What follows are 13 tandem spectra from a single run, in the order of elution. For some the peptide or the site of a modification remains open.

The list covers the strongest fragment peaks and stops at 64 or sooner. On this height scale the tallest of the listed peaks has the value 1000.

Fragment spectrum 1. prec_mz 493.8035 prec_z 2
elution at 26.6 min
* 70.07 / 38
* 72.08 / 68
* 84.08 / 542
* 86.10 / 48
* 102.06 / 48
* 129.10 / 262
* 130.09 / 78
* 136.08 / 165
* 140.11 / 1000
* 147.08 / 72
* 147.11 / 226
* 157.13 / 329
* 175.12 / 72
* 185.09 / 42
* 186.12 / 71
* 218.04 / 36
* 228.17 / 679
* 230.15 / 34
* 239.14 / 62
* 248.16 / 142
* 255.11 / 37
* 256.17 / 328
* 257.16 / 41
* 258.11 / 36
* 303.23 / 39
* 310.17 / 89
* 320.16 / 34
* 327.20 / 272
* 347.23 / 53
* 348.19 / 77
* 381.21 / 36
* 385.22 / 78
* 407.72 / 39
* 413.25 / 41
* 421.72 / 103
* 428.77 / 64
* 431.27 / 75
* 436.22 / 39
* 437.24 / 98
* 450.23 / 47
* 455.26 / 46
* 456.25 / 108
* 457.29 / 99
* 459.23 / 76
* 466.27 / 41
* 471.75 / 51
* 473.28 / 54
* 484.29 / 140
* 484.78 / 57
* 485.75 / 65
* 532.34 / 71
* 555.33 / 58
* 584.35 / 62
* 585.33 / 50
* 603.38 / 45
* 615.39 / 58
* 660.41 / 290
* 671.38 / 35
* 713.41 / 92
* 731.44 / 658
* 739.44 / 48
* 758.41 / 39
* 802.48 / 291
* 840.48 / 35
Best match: K[Propionyl]AAGAGKVTK - probable / [Propionyl]-KAAGAGKVTK - unlikely
The fragments leave the site open.
Share of listed intensity explained: 58%
Observed mass: 985.592 Da
Peak assignments for the leading candidate:
mz,ion
147.11,y1
248.16,y2
347.23,y3
532.34,y5
603.38,y6
660.41,y7
731.44,y8
802.48,y9
256.17,b2
327.20,b3
455.26,b5
739.44,b8
129.10,y1-H2O
130.09,y1-NH3
230.15,y2-H2O
239.14,b2-NH3
310.17,b3-NH3
157.13,a1
228.17,a2
186.12,GK internal
257.16,AGK internal
72.08,imm(V)
84.08,imm(K-NH3)

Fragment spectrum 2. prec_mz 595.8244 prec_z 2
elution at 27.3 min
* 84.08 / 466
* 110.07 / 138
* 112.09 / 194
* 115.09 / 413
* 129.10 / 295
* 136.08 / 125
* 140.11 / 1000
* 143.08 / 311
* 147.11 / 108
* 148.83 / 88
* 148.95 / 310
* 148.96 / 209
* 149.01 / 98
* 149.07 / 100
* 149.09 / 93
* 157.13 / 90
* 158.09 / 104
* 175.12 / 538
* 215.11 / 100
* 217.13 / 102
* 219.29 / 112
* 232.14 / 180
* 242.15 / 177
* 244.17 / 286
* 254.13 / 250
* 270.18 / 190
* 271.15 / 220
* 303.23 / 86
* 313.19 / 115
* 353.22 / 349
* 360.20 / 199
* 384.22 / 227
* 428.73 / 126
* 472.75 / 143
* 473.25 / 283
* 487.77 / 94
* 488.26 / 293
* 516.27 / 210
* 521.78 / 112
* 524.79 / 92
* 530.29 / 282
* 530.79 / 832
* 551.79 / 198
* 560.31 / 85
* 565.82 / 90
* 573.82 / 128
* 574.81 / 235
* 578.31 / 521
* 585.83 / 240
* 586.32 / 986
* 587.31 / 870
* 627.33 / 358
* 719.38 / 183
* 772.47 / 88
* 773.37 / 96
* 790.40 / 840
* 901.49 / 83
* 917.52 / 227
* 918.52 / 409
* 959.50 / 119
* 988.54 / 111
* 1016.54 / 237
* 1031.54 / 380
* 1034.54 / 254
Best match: AAGK[Propionyl]YRQQGR - probable
Share of listed intensity explained: 39%
Observed mass: 1189.634 Da
Peak assignments:
mz,ion
175.12,y1
232.14,y2
360.20,y3
488.26,y4
524.79,y8++
560.31,y9++
143.08,b2
384.22,b4
959.50,b8
1016.54,b9
158.09,y1-NH3
215.11,y2-NH3
627.33,y5-NH3
790.40,y6-NH3
487.77,y7-NH3++
1031.54,y8-NH3
516.27,y8-NH3++
551.79,y9-NH3++
115.09,a2
988.54,a9
587.31,precursor-NH3++
313.19,AGK[Propionyl] internal
112.09,imm(R-NH3)
136.08,imm(Y)

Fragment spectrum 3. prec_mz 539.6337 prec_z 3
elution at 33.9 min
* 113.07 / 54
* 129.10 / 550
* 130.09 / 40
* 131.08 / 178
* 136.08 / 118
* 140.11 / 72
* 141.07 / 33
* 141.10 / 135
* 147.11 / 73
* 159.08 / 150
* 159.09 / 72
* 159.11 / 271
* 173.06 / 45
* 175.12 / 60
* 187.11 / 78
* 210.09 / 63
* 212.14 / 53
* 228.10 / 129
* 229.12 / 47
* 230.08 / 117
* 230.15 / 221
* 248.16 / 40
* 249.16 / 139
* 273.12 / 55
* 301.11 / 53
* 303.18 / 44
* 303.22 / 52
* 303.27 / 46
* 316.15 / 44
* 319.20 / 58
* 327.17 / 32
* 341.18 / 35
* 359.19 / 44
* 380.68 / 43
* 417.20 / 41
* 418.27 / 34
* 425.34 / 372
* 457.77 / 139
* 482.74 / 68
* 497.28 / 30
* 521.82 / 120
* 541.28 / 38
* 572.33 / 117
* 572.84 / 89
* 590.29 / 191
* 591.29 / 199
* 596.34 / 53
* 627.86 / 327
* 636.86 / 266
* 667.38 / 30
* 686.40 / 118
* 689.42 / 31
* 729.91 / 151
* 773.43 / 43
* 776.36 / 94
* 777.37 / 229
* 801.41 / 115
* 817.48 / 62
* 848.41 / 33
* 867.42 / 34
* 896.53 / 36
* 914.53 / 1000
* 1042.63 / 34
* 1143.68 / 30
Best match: ASSVETKPGASK[Propionyl]VATK - likely
Observed mass: 1615.879 Da
Peak assignments:
mz,ion
147.11,y1
248.16,y2
319.20,y3
418.27,y4
689.42,y6
817.48,y8
914.53,y9
457.77,y9++
1042.63,y10
521.82,y10++
1143.68,y11
636.86,y12++
686.40,y13++
729.91,y14++
773.43,y15++
159.08,b2
129.10,y1-H2O
130.09,y1-NH3
230.15,y2-H2O
896.53,y9-H2O
627.86,y12-H2O++
141.07,b2-H2O
228.10,b3-H2O
327.17,b4-H2O
131.08,a2
159.11,SV-CO internal
187.11,SV internal
229.12,VE internal
316.15,SVE internal
341.18,ETK-H2O internal
359.19,ETK internal
417.20,SVET internal
596.34,PGASK[Propionyl]V internal

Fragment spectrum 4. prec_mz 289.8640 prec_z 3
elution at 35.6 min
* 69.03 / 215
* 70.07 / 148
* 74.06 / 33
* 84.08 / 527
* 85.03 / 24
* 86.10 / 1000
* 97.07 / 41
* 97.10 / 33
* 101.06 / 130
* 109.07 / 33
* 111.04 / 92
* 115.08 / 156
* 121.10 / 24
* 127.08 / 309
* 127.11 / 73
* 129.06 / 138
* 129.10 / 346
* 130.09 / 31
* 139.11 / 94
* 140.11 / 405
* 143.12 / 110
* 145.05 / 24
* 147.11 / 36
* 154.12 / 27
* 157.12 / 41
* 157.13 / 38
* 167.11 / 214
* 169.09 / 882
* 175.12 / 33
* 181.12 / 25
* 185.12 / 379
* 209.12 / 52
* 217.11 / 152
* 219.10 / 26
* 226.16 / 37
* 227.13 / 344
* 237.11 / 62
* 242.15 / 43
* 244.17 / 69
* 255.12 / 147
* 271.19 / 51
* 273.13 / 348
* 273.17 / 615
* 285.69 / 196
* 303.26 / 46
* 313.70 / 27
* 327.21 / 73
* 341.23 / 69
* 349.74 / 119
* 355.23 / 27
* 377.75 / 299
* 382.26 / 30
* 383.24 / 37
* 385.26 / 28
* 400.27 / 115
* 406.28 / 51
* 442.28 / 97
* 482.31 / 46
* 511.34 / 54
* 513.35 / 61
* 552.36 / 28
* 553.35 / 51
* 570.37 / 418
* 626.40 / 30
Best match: LK[Propionyl]GIRPK - probable
Share of listed intensity explained: 38%
Observed mass: 866.570 Da
Peak assignments:
mz,ion
147.11,y1
74.06,y1++
244.17,y2
400.27,y3
513.35,y4
570.37,y5
285.69,y5++
377.75,y6++
355.23,b3
129.10,y1-H2O
130.09,y1-NH3
226.16,y2-H2O
382.26,y3-H2O
383.24,y3-NH3
553.35,y5-NH3
327.21,GIR internal
511.34,K[Propionyl]GIR internal
70.07,imm(P)
84.08,imm(K-NH3)
86.10,imm(L/I)

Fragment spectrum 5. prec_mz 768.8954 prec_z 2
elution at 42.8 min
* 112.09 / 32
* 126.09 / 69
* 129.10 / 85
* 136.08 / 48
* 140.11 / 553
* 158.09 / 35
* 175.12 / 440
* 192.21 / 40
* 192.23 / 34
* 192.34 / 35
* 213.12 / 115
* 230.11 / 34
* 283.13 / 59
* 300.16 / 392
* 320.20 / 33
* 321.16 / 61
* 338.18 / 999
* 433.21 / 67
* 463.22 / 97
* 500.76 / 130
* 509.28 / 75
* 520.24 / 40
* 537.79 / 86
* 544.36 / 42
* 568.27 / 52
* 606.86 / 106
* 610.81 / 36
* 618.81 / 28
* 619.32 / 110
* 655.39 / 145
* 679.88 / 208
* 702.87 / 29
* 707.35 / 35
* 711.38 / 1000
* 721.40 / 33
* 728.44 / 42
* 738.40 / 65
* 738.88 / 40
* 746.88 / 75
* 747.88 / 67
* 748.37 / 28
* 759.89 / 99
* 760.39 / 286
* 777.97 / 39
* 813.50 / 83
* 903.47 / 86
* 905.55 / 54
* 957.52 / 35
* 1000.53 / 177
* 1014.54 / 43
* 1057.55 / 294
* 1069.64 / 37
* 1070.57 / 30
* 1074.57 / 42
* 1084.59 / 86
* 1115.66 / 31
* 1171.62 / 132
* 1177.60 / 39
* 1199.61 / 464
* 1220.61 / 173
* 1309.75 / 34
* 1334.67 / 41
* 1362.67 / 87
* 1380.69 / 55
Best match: DK[Propionyl]YGPPVRTEYR - probable
Share of listed intensity explained: 70%
Observed mass: 1535.776 Da
Peak assignments:
mz,ion
175.12,y1
338.18,y2
568.27,y4
509.28,y8++
1074.57,y9
537.79,y9++
619.32,y10++
711.38,y11++
300.16,b2
463.22,b3
520.24,b4
1070.57,b9
1199.61,b10
1362.67,b11
158.09,y1-NH3
321.16,y2-NH3
707.35,y5-NH3
903.47,y7-NH3
1000.53,y8-NH3
500.76,y8-NH3++
1057.55,y9-NH3
1220.61,y10-NH3
610.81,y10-NH3++
702.87,y11-NH3++
283.13,b2-NH3
1171.62,a10
1334.67,a11
759.89,precursor-H2O++
760.39,precursor-NH3++
112.09,imm(R-NH3)
136.08,imm(Y)

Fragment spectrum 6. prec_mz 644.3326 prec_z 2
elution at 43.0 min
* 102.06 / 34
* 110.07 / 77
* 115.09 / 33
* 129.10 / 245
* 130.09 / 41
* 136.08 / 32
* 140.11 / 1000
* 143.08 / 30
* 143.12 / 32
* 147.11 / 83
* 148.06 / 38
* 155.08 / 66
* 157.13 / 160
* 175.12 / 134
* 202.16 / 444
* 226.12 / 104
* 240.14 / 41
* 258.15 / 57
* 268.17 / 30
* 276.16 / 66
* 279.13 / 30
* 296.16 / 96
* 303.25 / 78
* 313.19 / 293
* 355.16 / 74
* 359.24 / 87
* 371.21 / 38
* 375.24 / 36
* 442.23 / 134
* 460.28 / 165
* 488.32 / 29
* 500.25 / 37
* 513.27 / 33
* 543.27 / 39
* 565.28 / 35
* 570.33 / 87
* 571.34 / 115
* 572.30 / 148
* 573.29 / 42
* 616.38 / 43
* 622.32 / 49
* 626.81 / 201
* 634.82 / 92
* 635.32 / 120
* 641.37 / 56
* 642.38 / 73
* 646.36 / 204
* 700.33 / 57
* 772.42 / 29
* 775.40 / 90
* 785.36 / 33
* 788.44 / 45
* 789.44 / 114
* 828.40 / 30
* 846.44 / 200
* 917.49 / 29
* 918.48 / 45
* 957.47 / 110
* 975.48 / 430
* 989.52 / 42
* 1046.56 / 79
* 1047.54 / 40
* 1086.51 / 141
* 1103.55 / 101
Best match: K[Propionyl]QEAEWK[Propionyl]EK - probable
Share of listed intensity explained: 43%
Observed mass: 1286.651 Da
Peak assignments:
mz,ion
147.11,y1
276.16,y2
460.28,y3
646.36,y4
775.40,y5
846.44,y6
975.48,y7
1103.55,y8
313.19,b2
442.23,b3
513.27,b4
828.40,b6
129.10,y1-H2O
130.09,y1-NH3
258.15,y2-H2O
957.47,y7-H2O
1086.51,y8-NH3
543.27,y8-H2O++
296.16,b2-NH3
157.13,a1
635.32,precursor-H2O++
500.25,EWK[Propionyl] internal
102.06,imm(E)

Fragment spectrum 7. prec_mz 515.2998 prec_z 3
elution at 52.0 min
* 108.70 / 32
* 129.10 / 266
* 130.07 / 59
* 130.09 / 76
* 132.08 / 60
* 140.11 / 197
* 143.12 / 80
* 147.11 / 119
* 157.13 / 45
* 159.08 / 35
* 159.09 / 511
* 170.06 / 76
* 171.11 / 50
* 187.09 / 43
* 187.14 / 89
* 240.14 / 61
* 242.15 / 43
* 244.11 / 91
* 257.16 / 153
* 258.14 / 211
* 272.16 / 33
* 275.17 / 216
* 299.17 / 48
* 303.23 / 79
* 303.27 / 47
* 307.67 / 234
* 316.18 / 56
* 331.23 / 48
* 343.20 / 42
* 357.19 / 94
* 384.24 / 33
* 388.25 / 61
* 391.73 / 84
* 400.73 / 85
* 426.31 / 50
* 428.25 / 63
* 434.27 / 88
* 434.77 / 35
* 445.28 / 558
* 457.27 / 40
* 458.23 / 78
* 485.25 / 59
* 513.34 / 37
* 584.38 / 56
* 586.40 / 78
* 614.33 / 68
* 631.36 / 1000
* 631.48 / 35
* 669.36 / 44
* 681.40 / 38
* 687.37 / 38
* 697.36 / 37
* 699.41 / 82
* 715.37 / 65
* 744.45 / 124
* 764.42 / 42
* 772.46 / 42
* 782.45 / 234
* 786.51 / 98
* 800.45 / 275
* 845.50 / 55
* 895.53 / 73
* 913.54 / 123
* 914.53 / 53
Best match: LKK[Propionyl]SADTLWGIQK - likely / LK[Propionyl]KSADTLWGIQK - unlikely
The fragments leave the site open.
Observed mass: 1542.878 Da
Peak assignments for the leading candidate:
mz,ion
147.11,y1
275.17,y2
388.25,y3
445.28,y4
631.36,y5
316.18,y5++
744.45,y6
845.50,y7
426.31,b3
513.34,b4
584.38,b5
699.41,b6
800.45,b7
400.73,b7++
913.54,b8
457.27,b8++
129.10,y1-H2O
130.09,y1-NH3
257.16,y2-H2O
258.14,y2-NH3
428.25,y4-NH3
614.33,y5-NH3
307.67,y5-NH3++
681.40,b6-H2O
782.45,b7-H2O
391.73,b7-H2O++
895.53,b8-H2O
772.46,a7
143.12,GI-CO internal
159.08,SA internal
171.11,GI internal
242.15,IQ internal
244.11,WG internal
272.16,K[Propionyl]S internal
299.17,GIQ internal
343.20,K[Propionyl]SA internal
357.19,LWG internal
485.25,WGIQ internal
159.09,imm(W)

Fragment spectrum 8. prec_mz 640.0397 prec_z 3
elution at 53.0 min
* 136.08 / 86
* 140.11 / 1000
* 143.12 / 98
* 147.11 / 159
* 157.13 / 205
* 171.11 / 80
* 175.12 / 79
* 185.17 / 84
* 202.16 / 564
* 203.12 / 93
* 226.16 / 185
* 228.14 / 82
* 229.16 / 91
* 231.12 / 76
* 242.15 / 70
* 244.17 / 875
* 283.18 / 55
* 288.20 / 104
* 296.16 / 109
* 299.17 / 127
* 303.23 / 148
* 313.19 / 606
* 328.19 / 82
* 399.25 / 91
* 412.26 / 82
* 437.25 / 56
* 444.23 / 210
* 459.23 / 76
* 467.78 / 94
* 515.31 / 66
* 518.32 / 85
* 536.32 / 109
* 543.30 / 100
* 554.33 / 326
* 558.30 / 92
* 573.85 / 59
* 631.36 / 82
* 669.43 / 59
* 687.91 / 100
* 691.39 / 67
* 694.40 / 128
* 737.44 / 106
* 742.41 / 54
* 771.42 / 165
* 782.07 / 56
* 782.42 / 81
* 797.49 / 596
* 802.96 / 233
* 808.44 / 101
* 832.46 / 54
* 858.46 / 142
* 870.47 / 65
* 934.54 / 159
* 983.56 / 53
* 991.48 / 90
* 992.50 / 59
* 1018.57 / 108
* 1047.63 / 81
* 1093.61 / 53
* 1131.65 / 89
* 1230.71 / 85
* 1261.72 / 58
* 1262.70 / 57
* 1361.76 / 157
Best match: K[Propionyl]QMVIDVLHPGKATVPK as its M+1 isotope - likely
Observed mass: 1917.097 Da (M+1 peak)
Peak assignments:
mz,ion
147.11,y1
244.17,y2
797.49,y8
399.25,y8++
934.54,y9
467.78,y9++
1047.63,y10
573.85,y11++
1261.72,y12
631.36,y12++
687.91,y13++
737.44,y14++
802.96,y15++
313.19,b2
444.23,b3
543.30,b4
771.42,b6
870.47,b7
983.56,b8
226.16,y2-H2O
515.31,y10-H2O++
858.46,y16-NH3++
296.16,b2-NH3
157.13,a1
203.12,MV-CO internal
231.12,MV internal
283.18,PGK internal
328.19,VID internal
459.23,MVID internal
554.33,PGKATV internal

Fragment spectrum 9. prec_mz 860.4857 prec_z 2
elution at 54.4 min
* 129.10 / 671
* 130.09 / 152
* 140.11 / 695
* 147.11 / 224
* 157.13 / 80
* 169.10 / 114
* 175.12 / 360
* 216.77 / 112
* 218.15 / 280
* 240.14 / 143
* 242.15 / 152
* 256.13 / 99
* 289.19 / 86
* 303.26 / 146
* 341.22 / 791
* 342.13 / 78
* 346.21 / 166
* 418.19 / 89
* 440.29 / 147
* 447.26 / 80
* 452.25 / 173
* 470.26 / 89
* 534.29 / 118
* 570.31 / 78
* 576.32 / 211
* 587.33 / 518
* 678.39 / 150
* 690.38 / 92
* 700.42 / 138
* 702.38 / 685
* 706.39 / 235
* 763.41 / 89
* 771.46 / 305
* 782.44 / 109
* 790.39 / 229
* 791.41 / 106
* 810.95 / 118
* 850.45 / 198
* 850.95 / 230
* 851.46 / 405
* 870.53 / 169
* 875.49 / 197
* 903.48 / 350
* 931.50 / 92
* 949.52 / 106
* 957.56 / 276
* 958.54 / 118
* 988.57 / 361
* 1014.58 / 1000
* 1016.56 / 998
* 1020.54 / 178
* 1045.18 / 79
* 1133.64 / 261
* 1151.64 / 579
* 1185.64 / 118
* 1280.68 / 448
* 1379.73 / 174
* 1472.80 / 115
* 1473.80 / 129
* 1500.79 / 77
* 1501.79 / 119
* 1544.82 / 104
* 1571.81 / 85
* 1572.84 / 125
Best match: VGK[Propionyl]VEHGSVALPAIMR - probable
Share of listed intensity explained: 52%
Observed mass: 1718.957 Da
Peak assignments:
mz,ion
175.12,y1
587.33,y5
700.42,y6
771.46,y7
870.53,y8
957.56,y9
1014.58,y10
1151.64,y11
576.32,y11++
1280.68,y12
1379.73,y13
690.38,y13++
782.44,y14++
810.95,y15++
341.22,b3
440.29,b4
706.39,b6
763.41,b7
850.45,b8
949.52,b9
1020.54,b10
1133.64,b11
570.31,y5-NH3
931.50,b9-H2O
129.10,a2
678.39,a6
169.10,PA internal
242.15,GK[Propionyl] internal
470.26,GK[Propionyl]VE internal

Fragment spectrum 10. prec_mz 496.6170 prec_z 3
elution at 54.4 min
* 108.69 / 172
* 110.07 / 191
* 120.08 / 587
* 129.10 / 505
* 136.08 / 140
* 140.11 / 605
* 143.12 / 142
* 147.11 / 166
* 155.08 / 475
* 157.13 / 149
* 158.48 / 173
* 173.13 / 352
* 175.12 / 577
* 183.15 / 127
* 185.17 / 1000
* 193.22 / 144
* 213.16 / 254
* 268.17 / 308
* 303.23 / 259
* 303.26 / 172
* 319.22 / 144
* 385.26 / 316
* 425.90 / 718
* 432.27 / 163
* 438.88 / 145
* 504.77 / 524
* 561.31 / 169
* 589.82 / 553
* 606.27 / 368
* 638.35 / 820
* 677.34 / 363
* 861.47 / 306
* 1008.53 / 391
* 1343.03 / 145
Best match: LVPGLFK[Propionyl]NEMKR - probable
Share of listed intensity explained: 61%
Observed mass: 1486.829 Da
Peak assignments:
mz,ion
175.12,y1
677.34,y5
861.47,y6
1008.53,y7
504.77,y7++
561.31,y8++
589.82,y9++
638.35,y10++
425.90,y10+++
213.16,b2
185.17,a2
155.08,PG internal
268.17,PGL internal
120.08,imm(F)

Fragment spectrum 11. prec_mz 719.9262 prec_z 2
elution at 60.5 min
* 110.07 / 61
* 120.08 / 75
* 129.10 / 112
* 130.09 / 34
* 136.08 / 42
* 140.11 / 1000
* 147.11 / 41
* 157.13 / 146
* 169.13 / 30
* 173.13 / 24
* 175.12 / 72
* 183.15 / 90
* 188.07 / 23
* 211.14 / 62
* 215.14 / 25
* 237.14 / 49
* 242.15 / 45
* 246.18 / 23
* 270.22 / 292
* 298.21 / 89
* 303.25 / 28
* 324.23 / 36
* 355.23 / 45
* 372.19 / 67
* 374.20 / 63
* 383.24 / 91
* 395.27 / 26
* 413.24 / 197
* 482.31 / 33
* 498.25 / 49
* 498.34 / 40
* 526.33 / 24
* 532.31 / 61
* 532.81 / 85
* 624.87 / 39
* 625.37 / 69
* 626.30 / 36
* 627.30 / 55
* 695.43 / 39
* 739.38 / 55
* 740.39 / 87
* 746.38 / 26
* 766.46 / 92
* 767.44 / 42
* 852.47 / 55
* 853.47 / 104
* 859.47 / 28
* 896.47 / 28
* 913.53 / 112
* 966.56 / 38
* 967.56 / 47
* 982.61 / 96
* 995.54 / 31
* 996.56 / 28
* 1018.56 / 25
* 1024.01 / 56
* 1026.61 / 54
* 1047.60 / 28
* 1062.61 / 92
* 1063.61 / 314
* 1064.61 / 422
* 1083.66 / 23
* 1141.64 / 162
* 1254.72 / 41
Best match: K[Propionyl]LDLFANVVHVK - probable
Share of listed intensity explained: 31%
Observed mass: 1437.838 Da
Peak assignments:
mz,ion
147.11,y1
246.18,y2
383.24,y3
482.31,y4
695.43,y6
766.46,y7
913.53,y8
1026.61,y9
1141.64,y10
1254.72,y11
298.21,b2
413.24,b3
526.33,b4
129.10,y1-H2O
130.09,y1-NH3
157.13,a1
270.22,a2
110.07,imm(H)
120.08,imm(F)

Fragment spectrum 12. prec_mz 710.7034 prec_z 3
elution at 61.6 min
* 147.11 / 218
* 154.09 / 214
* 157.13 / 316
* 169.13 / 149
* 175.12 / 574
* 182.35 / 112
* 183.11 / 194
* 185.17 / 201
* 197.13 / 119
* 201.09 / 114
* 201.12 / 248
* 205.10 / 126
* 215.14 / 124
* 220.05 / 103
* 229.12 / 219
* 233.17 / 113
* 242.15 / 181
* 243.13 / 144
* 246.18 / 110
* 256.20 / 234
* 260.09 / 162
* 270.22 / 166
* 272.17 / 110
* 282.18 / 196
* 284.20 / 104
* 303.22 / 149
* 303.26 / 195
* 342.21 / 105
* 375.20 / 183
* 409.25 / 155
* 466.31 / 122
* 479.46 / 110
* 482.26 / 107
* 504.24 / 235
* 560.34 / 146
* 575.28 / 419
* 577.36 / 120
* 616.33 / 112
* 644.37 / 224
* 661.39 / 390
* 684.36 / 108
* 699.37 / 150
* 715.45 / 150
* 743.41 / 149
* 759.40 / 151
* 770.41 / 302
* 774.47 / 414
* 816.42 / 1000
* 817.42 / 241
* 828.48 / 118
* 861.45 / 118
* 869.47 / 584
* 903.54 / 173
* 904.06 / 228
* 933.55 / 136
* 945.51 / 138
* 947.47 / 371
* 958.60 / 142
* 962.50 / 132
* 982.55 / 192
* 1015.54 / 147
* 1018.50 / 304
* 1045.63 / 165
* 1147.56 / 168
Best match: KIGEAEAAVIEAMGK[Propionyl]AEAER as its M+1 isotope - probable
Share of listed intensity explained: 40%
Observed mass: 2129.088 Da (M+1 peak)
Peak assignments:
mz,ion
175.12,y1
375.20,y3
504.24,y4
575.28,y5
759.40,y6
816.42,y7
947.47,y8
1018.50,y9
1147.56,y10
699.37,b7
770.41,b8
869.47,b9
982.55,b10
282.18,b3-NH3
482.26,b5-NH3
242.15,AAV internal
284.20,AVI internal

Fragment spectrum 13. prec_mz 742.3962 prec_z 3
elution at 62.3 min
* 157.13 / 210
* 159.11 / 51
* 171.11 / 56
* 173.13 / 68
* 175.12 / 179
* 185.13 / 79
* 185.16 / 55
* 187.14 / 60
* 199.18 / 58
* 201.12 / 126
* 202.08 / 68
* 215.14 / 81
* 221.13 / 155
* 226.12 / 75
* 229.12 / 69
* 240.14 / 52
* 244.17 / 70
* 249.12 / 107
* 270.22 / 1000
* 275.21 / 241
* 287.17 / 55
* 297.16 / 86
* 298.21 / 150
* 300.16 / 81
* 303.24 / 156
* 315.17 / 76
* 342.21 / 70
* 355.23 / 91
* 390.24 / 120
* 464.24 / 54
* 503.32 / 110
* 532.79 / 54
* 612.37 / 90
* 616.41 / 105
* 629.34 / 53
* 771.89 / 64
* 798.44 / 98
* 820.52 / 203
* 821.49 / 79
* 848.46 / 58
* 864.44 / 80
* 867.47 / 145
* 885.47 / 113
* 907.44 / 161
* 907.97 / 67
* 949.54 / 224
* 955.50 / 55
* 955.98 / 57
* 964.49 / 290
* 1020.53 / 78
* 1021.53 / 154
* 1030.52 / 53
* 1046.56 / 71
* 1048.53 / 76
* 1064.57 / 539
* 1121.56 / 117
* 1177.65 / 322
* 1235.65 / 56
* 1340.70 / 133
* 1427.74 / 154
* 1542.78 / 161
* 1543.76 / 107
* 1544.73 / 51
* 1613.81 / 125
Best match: [Propionyl]-KLGGSLADSYLDEGFLLDKK - probable
Share of listed intensity explained: 68%
Observed mass: 2224.167 Da
Peak assignments:
mz,ion
275.21,y2
390.24,y3
503.32,y4
616.41,y5
949.54,y8
1064.57,y9
532.79,y9++
1177.65,y10
1340.70,y11
1427.74,y12
1542.78,y13
771.89,y13++
1613.81,y14
964.49,y18++
185.13,b1
298.21,b2
355.23,b3
612.37,b6
342.21,b7++
798.44,b8
885.47,b9
1048.53,b10
1046.56,y9-H2O
955.98,y18-NH3++
867.47,b9-H2O
1030.52,b10-H2O
157.13,a1
270.22,a2
171.11,LG internal
173.13,SL-CO internal
201.12,SL internal
202.08,GGS internal
229.12,LD internal
300.16,LAD internal
315.17,LGGS internal

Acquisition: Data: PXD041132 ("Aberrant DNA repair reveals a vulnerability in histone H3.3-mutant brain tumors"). Origin (species): Homo sapiens. The study asks how pediatric glioma histone H3.3 mutations (K27M, G34R, G34V) affect histone modifications alongside aberrant DNA repair. U2OS cells expressing SNAP-tagged wild-type or mutant H3.3 were extracted, and histone bands were profiled for post-translational modifications by label-free LC-MS/MS, with solvent blanks included. Proteins were proteolysed with trypsin. Data were collected with HCD fragmentation on Q Exactive HF.